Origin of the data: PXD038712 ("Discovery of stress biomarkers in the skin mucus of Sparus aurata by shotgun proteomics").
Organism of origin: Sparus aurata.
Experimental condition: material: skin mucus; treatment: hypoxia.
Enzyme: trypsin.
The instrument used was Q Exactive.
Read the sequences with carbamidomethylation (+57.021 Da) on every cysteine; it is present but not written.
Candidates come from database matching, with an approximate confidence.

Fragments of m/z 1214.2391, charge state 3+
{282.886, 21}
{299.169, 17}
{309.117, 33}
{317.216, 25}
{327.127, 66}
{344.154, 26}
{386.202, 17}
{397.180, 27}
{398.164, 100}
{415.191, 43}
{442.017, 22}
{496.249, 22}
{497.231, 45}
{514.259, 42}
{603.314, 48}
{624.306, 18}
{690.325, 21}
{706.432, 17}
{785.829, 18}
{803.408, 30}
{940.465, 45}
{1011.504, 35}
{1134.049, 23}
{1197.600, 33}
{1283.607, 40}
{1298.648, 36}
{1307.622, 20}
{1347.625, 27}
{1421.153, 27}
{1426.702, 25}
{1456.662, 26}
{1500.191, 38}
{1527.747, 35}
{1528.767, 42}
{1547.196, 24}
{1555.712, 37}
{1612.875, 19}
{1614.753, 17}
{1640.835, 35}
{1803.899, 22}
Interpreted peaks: 317.216 (y_3 +AVK); 690.325 (y_6 +EED); 803.408 (y_7 +L); 940.465 (y_8 +H); 1011.504 (y_9 +A); 1197.600 (y_11 +SV); 1298.648 (y_12 +T); 1426.702 (y_13 +Q); 1527.747 (y_14 +T); 1640.835 (y_15 +L); 1803.899 (y_16 +Y); 1347.625 (y_24++); 1421.153 (y_25++ +F); 1456.662 (y_26++ +A); 1500.191 (y_27++ +S); 344.154 (b_3 +QSQ); 415.191 (b_4 +A); 514.259 (b_5 +V); 1555.712 (y_28-NH3++); 327.127 (b_3-NH3); 397.180 (b_4-H2O); 398.164 (b_4-NH3); 496.249 (b_5-H2O); 497.231 (b_5-NH3); 624.306 (b_6-H2O); 299.169 (internal-QAV); 386.202 (internal-SQAV)
Interpretation: QSQAVQSAFEGNEGFQEYLTQTSVAHLEEDAVK - high, 99%
Modified residues: none
Elemental formula: C157H238N42O58
Precursor mass error: -0.3 ppm
Intensity explained: 73%
Bonds covered: 18 of 32
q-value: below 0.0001
Protein match: Uncharacterized LOC115591284 (LOC115591284, A0A671UTC1)
Residues: 1500-1532
Taxon: Sparus aurata
Measured neutral mass: 3639.695 Da
Order not shown by the fragments: Q1-Q3, E10-E17, S23-V24, E28-D30, A31-K33